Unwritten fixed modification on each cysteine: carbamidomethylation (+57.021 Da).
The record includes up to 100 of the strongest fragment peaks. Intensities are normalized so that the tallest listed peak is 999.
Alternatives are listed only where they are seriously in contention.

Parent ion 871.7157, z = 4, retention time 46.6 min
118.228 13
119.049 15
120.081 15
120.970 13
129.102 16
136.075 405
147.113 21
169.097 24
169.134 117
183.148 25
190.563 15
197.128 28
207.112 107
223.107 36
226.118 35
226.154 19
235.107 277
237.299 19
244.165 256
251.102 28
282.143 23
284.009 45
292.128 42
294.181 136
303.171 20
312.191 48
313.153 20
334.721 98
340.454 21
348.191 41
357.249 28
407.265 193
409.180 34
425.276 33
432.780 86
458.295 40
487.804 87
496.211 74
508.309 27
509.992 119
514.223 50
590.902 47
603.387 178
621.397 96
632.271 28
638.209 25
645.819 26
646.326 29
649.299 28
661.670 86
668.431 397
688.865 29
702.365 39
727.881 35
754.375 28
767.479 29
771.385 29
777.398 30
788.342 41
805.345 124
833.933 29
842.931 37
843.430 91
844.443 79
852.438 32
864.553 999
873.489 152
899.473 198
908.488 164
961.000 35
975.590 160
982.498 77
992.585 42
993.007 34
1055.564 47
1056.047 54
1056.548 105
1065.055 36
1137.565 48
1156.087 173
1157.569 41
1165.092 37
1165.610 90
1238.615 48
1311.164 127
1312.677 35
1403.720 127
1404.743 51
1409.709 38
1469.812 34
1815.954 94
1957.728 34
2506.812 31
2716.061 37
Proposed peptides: {"YALPVMVNHQHLPTTIPAGSNSYQPVPITIPK": "good, 90%"}
Error: -1.4 ppm | Matched intensity: 68% | Measured neutral mass: 3482.834 Da | Residues the ladder does not order: Y1-A2, P4-H11, P13-I16, P17-S22, Y23-Q24, P25-V26, P27-I28
Marked peaks:
129.102 → y_1-H2O
136.075 → imm. Y
147.113 → y_1
169.097 → PA internal
169.134 → PV-CO internal
197.128 → PV internal
207.112 → a_2
223.107 → SY-CO internal
226.118 → QP internal
226.154 → y_2-H2O
235.107 → b_2
244.165 → y_2
251.102 → SY internal
292.128 → YQ internal
294.181 → PVP internal
312.191 → LPT internal
334.721 → y_6++
348.191 → b_3
357.249 → y_3
407.265 → PVPI internal
425.276 → PITI internal
432.780 → y_8++
458.295 → y_4
487.804 → y_9-H2O++
508.309 → PVPIT internal
514.223 → PAGSNS internal
621.397 → PVPITI internal
645.819 → b_11++
646.326 → b_11++ iso1
668.431 → y_6
702.365 → b_12++
842.931 → b_15-H2O++
843.430 → b_15-NH3++
864.553 → y_8
899.473 → b_16-H2O++
908.488 → b_16++
975.590 → y_9-NH3
1056.047 → b_20-NH3++
1056.548 → b_20-NH3++ iso1
1156.087 → b_22-H2O++
1165.092 → b_22++
1403.720 → b_12
1815.954 → b_16

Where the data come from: The biological material was derived from Homo sapiens. The protease here was trypsin. Fragmentation technique: HCD.